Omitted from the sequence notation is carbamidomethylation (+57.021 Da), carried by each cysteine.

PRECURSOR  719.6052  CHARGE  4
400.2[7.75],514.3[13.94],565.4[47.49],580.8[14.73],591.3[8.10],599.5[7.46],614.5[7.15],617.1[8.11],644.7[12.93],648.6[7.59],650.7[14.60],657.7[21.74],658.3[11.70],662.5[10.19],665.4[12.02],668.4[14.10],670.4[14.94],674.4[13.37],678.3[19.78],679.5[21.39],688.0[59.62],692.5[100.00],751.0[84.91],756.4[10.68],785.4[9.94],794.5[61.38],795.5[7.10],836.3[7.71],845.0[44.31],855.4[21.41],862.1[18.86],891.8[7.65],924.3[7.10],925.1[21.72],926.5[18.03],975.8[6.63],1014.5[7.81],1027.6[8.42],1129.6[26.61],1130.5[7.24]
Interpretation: GQDDKVLVATCTSAN[+0.9840]GKPPSAVSWETR 85%; alternatively anything else 15%
Mods: deamidation on N15
Chemical formula: C121H195N35O44S
Mass error: +3.4 ppm
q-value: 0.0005
From protein: Nectin-1 (Nectin1, Q9JKF6)
Position in protein: 162-188
Neutral mass: 2874.392 Da
Interpreted peaks:
514.3  b10²⁺
565.4  y10²⁺
591.3  y4
617.1  y17³⁺
650.7  y18³⁺
674.4  y19³⁺
678.3  y5
679.5  b13-H2O²⁺
688.0  b13²⁺
751.0  y14²⁺
756.4  b7
785.4  y15-H2O²⁺
794.5  y15²⁺
845.0  y16²⁺
855.4  b8
925.1  y17²⁺
926.5  b9
975.8  y18²⁺
1027.6  b10
1129.6  y10
1130.5  y10 iso1

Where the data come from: Species listed for the study: Mus musculus and Rattus norvegicus. Sample conditions: material: brain membrane fraction; treatment: affinity purification with anti-NRX1-3; method: Orbitrap Elite, CID top10. Protein cleavage by trypsin. Fragmentation type: CID. Fragment tolerance: 0.5 m/z.